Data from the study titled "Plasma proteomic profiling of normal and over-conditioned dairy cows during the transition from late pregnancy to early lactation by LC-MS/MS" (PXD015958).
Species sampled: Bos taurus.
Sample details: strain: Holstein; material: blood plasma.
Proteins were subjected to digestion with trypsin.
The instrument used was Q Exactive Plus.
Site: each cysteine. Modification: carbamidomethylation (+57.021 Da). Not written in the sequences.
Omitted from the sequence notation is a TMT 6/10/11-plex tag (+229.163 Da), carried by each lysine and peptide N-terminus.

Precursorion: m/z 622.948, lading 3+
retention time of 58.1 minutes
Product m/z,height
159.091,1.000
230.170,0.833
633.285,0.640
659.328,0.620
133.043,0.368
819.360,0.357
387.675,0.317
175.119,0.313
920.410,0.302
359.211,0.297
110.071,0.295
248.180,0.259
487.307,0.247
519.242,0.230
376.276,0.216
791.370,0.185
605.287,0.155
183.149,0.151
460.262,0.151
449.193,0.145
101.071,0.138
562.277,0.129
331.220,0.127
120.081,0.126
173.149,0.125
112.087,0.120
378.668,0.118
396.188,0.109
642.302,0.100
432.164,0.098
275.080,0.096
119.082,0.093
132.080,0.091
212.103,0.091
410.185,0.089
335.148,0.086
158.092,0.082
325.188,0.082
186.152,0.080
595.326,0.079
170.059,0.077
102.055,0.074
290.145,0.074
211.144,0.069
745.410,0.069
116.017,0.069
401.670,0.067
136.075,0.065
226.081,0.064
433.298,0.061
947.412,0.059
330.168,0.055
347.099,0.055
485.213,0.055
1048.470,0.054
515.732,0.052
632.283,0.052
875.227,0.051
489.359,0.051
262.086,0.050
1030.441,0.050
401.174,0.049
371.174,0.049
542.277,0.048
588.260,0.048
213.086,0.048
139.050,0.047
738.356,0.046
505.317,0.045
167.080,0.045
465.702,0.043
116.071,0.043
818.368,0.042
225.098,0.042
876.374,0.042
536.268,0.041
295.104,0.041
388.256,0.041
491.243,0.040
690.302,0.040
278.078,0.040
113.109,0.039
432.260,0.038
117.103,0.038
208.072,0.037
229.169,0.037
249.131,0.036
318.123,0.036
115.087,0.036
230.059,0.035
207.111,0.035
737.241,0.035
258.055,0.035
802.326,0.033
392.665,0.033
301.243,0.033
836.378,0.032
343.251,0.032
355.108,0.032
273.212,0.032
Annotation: 175.119 = y1 | 335.148 = y2 | 449.193 = y3 | 225.098 = y3(2+) | 562.277 = y4 | 659.328 = y5 | 330.168 = y5(2+) | 410.185 = y6(2+) | 920.410 = y7 | 359.211 = b1 | 519.242 = b2 | 633.285 = b3 | 819.360 = b4 | 1048.470 = b6 | 158.092 = y1-NH3 | 318.123 = y2-NH3 | 432.164 = y3-NH3 | 642.302 = y5-NH3 | 401.670 = y6-NH3(2+) | 515.732 = y8-H2O(2+) | 331.220 = a1 | 491.243 = a2 | 605.287 = a3 | 791.370 = a4 | 183.149 = internal-PI-CO | 211.144 = internal-PI | 262.086 = internal-TC | 275.080 = internal-CN | 325.188 = internal-PIN | 371.174 = internal-CPI | 485.213 = internal-CPIN | 101.071 = Q immonium | 102.055 = E immonium | 112.087 = R-NH3 immonium | 133.043 = C(cam) immonium | 159.091 = W immonium | 230.170 = tag ion
Rank 1: ECNWQTCPINCR 0.99
Modifications: only the fixed ones
Elemental formula: C73[13C]4H120N23[15N]O24S3
Calculated mass: 1865.8174 Da
Bonds covered: 11 of 11
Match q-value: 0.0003
Protein match: Complement component C6 (C6, Q29RU4)
Species: Bos taurus
Observed mass: 1865.822 Da